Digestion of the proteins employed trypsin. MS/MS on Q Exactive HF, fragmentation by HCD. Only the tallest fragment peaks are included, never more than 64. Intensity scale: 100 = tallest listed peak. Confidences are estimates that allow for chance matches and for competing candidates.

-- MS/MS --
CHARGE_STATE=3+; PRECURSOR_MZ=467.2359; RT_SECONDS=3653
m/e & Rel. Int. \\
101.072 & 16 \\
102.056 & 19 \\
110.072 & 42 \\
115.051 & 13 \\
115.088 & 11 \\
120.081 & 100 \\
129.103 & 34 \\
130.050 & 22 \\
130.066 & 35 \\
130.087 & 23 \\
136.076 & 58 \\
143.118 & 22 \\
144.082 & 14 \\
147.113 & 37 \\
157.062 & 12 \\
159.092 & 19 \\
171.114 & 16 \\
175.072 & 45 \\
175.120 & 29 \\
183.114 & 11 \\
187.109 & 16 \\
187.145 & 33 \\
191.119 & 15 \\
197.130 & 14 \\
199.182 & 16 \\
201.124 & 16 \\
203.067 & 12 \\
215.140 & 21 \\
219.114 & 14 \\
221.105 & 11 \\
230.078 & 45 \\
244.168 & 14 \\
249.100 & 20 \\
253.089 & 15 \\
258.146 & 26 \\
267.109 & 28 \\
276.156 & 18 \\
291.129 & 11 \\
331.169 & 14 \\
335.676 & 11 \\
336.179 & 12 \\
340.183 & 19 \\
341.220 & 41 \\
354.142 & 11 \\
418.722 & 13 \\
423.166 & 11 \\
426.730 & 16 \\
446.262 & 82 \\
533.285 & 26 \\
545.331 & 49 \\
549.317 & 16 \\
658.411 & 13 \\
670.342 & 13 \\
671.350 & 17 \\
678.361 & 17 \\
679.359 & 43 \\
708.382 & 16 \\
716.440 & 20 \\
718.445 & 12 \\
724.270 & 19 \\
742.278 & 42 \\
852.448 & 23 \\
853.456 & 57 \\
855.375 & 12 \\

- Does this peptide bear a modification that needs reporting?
  Negative.

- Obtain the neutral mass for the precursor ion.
  1398.686 Da, found by subtracting 1.00728 from the m/z and multiplying the difference by 3.

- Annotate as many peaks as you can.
  - a1, 102.056
- immonium H, 110.072
- y1-H2O, 129.103
- y1-NH3, 130.087
- y1, 147.113
- immonium W, 159.092
- b2-H2O, 249.100
- y2-H2O, 258.146
- b2, 267.109
- y2, 276.156
- b3, 354.142
- b4-H2O, 423.166
- y4, 446.262
- y5, 545.331
- y6, 658.411
- b6-H2O, 724.270
- b6, 742.278

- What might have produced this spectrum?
  1. EHSSWDLVGLEK (99%)

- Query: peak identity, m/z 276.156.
  The peak at m/z 276.156 comes from y2, that is, the last 2 residues (EK), charge 1+.

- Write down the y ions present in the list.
  y1, y2, y4, y5 and y6.